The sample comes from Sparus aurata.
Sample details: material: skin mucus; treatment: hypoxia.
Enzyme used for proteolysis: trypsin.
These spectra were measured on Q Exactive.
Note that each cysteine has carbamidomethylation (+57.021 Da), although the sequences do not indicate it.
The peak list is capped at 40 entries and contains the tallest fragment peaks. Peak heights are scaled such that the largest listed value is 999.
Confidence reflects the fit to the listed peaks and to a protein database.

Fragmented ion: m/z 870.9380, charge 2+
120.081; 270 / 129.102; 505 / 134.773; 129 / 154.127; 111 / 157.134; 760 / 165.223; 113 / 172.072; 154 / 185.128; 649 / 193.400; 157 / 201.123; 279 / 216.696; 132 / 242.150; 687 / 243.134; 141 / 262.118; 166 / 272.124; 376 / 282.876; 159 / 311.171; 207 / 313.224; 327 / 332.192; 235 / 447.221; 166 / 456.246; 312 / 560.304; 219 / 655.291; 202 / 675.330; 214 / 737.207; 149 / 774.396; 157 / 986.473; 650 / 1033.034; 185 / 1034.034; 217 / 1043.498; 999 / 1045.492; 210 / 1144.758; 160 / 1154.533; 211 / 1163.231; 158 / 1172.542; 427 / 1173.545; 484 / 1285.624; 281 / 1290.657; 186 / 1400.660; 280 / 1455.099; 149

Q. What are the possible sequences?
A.
1. AIGVDIEGPDVDIDGQK	0.99

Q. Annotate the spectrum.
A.
| m/z | ion |
|---|---|
| 129.102 | y1-H2O |
| 157.134 | a2 |
| 185.128 | b2 |
| 242.150 | b3 |
| 243.134 | internal-IE |
| 272.124 | internal-GVD |
| 332.192 | y3 |
| 447.221 | y4 |
| 456.246 | b5 |
| 560.304 | y5 |
| 655.291 | internal-PDVDID |
| 675.330 | y6 |
| 774.396 | y7 |
| 986.473 | y9 |
| 1043.498 | y10 |
| 1154.533 | y11-H2O |
| 1172.542 | y11 |
| 1173.545 | y11 13C |
| 1285.624 | y12 |
| 1400.660 | y13 |

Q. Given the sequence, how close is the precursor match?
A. m/z calculated: 870.9362. Resulting error: +2.1 ppm.

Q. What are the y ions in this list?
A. y3, y4, y5, y6, y7, y9, y10, y11, y12 and y13.

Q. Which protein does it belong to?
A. AHNAK nucleoprotein (AHNAK, A0A671VWS5), residues 1199 to 1215.

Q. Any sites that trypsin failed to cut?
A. No missed cleavages.